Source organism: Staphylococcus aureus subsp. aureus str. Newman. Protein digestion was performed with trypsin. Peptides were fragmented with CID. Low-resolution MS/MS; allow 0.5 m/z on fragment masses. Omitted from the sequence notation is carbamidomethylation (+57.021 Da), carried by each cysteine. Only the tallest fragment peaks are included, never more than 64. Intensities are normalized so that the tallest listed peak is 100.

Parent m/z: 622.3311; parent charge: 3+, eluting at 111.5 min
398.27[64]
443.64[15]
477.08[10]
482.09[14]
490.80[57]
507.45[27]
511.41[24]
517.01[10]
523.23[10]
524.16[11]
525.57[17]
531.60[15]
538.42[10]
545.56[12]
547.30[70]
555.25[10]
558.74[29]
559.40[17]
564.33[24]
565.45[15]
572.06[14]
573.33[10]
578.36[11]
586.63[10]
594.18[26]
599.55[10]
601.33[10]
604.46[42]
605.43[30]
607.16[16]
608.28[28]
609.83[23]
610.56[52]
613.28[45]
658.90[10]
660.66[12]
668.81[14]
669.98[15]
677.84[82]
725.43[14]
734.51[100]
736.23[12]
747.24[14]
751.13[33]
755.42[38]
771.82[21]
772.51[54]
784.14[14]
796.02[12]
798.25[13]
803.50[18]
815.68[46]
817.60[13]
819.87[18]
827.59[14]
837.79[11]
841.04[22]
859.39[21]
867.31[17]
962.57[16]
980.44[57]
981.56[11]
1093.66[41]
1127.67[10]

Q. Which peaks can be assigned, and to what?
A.
- 398.27: y3 +VNR(+10.01)
- 511.41: y4 +L
- 772.51: y6 +FN
- 755.42: y13++
- 819.87: y14++ +E
- 564.33: b5
- 980.44: b9
- 490.80: b9++
- 1093.66: b10 +L
- 677.84: b12++ +FN
- 734.51: b13++ +L
- 784.14: b14++ +V
- 841.04: b15++ +N
- 547.30: b10++ or y14+++
- 981.56: b9 13C

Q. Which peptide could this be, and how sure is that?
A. ILEAHDTEALFNLVNR(+10.01) (0.99)

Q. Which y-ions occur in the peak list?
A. y3, y4, y6, y13 and y14.

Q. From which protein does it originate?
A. Uncharacterized protein (NWMN_0335, A0A0H3KEA1), residues 14 to 29.

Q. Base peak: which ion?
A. Ion: b13++. m/z: 734.51. Corresponds to the first 13 residues (ILEAHDTEALFNL), charge 2+.

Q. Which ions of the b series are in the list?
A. b5, b9, b10, b12, b13, b14 and b15.